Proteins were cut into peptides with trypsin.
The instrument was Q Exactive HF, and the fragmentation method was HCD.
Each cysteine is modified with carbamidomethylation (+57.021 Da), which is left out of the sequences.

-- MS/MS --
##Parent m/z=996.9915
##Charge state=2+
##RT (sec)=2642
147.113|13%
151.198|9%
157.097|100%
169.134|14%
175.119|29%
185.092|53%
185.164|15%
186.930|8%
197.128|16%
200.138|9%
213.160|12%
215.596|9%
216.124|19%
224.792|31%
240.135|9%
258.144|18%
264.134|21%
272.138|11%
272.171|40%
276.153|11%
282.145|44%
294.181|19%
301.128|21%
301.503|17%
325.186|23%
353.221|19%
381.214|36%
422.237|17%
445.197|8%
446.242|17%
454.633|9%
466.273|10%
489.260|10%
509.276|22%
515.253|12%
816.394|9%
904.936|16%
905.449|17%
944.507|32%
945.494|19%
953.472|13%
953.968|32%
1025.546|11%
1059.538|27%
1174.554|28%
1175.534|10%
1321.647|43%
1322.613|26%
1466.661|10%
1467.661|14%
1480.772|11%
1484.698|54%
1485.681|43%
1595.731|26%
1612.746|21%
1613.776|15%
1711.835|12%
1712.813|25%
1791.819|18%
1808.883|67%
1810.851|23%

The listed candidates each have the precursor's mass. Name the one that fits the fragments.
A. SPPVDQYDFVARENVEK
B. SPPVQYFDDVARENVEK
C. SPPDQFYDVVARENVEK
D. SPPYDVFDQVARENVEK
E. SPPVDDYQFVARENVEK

(B)

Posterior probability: 99%
Annotation:
147.113	y1
157.097	a2
169.134	internal PV-CO
185.092	b2
197.128	internal PV
258.144	y2-H2O
264.134	b3-H2O
276.153	y2
282.145	b3
294.181	internal PPV
325.186	internal PVQ
353.221	a4
381.214	b4
422.237	internal PPVQ
489.260	y4
509.276	b5
904.936	y15 2+
944.507	y8
953.472	y16 2+
1059.538	y9
1174.554	y10
1321.647	y11
1467.661	y12-NH3
1484.698	y12
1595.731	y13-NH3
1612.746	y13
1711.835	y14
1791.819	y15-NH3
1808.883	y15